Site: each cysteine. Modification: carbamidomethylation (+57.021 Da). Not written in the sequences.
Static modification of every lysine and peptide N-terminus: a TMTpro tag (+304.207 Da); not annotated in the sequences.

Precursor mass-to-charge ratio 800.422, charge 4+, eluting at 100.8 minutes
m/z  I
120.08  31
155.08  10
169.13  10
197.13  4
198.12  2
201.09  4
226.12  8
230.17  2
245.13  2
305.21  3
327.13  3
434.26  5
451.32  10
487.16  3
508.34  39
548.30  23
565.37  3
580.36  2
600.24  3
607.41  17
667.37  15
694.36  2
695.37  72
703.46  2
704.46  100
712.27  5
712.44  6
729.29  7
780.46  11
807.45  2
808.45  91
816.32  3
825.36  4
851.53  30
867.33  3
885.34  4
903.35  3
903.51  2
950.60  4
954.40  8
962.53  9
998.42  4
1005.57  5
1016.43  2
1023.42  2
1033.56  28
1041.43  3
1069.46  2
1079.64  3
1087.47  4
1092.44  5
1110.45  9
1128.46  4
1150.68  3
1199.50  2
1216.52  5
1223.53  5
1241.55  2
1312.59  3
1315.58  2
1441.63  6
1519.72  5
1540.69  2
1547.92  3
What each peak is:
451.32	y1 +K
508.34	y2 +G
607.41	y3 +V
704.46	y4 +P
851.53	y5 +F
950.60	y6 +V
1079.64	y7 +E
1150.68	y8 +A
434.26	b1 +E
548.30	b2 +N
695.37	b3 +F
808.45	b4 +L
962.53	b6 +PG
1033.56	b7 +A
1519.72	b11
667.37	a3
780.46	a4
1005.57	a7
155.08	internal PG
169.13	internal PV-CO
197.13	internal PV
201.09	internal AE
226.12	internal PGA
245.13	internal FP
327.13	internal PDN
487.16	internal PDNC
600.24	internal PDNCL
729.29	internal PDNCLE
120.08	imm. F
305.21	cleaved tag
Proposed peptide: ENFLPGAPDNCLESSLAEVFPVGK
Probability correct: 99%
Could also be: n/a
Calculated monoisotopic mass: 3197.6564 Da
Share of listed intensity explained: 82%
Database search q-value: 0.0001
Source protein: Fructose-2,6-bisphosphatase TIGAR (Tigar, A0A0G2K8S8)
Position in protein: 151-174
Species: Rattus norvegicus

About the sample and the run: Biological source: Rattus norvegicus. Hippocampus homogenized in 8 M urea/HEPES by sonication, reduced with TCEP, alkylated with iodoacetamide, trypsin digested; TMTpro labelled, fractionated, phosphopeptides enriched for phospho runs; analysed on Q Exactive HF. Recorded for this sample: material: hippocampus; time: aged (70 weeks old at start); tmt mix: ethanol gavage and water gavage rats; fraction: 3. Proteins were digested with trypsin. Run on Q Exactive HF.